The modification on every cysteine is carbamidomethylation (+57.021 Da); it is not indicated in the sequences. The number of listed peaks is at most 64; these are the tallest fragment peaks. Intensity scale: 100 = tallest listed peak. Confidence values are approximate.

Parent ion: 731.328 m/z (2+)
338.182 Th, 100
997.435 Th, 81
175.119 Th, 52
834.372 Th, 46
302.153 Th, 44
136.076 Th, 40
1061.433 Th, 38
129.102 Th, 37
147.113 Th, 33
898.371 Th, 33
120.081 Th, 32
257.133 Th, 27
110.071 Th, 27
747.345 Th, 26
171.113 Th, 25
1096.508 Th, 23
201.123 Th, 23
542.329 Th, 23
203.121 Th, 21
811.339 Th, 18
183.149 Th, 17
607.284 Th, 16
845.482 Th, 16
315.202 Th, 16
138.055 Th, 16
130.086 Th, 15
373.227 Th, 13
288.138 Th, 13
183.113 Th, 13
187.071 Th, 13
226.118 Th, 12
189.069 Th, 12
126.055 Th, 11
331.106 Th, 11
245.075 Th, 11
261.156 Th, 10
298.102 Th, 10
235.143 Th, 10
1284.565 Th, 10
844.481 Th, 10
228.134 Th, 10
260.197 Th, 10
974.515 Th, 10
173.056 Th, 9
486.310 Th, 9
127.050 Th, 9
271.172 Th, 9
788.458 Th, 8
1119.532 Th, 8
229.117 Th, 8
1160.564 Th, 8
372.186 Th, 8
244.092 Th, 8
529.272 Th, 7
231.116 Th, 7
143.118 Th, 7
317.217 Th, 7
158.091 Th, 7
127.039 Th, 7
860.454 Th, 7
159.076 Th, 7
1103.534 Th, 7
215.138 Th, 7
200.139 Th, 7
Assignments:
175.119: y1
338.182: y2
607.284: y5
811.339: y7
898.371: y8
1061.433: y9
171.113: b2
302.153: b3
158.091: y1-NH3
747.345: y7-CH4SO
834.372: y8-CH4SO
997.435: y9-CH4SO
1096.508: y10-CH4SO
1284.565: y12-CH4SO
143.118: a2
288.138: int(GMV)
136.076: imm(Y)
Potential peptides:
- IGMVYSGM[Oxidation]GPDYR [99%]
Formula: C63H96N16O20S2
Calculated monoisotopic mass: 1460.6428 Da
Intensity explained: 49%
Bonds covered: 8 of 12

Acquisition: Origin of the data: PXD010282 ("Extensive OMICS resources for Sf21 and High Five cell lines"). Species listed for the study: Spodoptera frugiperda and Trichoplusia ni. Sample details: strain: Sf21; material: cells; extract: tryptic peptides, high pH reversed-phase prefractionated; method: MaxQuant Andromeda peak list, HCD FTMS. The sample was digested using trypsin. Fragment m/z values are singly charged equivalents where a charge could be assigned, and as recorded otherwise.